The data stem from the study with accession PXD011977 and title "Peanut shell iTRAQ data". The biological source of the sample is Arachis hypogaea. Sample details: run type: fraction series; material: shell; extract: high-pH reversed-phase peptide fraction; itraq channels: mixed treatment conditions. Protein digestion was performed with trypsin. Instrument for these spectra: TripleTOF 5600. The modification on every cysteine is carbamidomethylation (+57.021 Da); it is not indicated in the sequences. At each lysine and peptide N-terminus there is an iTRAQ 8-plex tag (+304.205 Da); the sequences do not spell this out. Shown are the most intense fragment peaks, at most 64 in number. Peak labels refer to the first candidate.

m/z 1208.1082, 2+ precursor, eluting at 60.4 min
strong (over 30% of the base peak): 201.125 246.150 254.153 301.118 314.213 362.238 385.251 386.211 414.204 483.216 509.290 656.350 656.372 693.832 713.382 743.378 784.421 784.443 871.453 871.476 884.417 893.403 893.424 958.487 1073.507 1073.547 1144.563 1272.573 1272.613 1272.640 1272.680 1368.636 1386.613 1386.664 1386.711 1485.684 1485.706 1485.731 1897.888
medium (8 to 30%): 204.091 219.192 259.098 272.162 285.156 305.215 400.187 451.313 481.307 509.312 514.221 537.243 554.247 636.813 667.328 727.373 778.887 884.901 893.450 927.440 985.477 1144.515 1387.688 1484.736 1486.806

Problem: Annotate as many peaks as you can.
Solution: 246.150 is y2, 254.153 is int IAS-H2O, 272.162 is int IAS, 285.156 is int NVA, 301.118 is int AND, 305.215 is cleaved tag, 314.213 is int SLL, 362.238 is b1, 385.251 is int IASL, 400.187 is int VAND, 414.204 is int ANDI, 481.307 is a2, 509.312 is b2, 656.372 is b3, 713.382 is b4, 727.373 is y7-H2O, 784.421 is b5, 871.453 is b6, 958.487 is b7, 1073.507 is b8, 1144.563 is b9, 1272.613 is b10, 1368.636 is b11-H2O, 1386.664 is b11, 1387.688 is b11 M+1, 1485.731 is b12

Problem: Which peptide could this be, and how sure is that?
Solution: GFFGASSDAQNVANDIASLLN
Confidence: near certain, 99%
Competing matches: none close

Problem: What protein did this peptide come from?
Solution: Flavin-containing monooxygenase (Ahy_B06g080483, A0A444YI16), residues 375 to 395.

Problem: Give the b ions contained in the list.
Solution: b1, b2, b3, b4, b5, b6, b7, b8, b9, b10, b11 and b12.

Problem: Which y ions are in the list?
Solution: y2.

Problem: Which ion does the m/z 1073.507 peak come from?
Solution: The ion at m/z 1073.507 is b8, corresponding to the first 8 residues (GFFGASSD), charge 1+.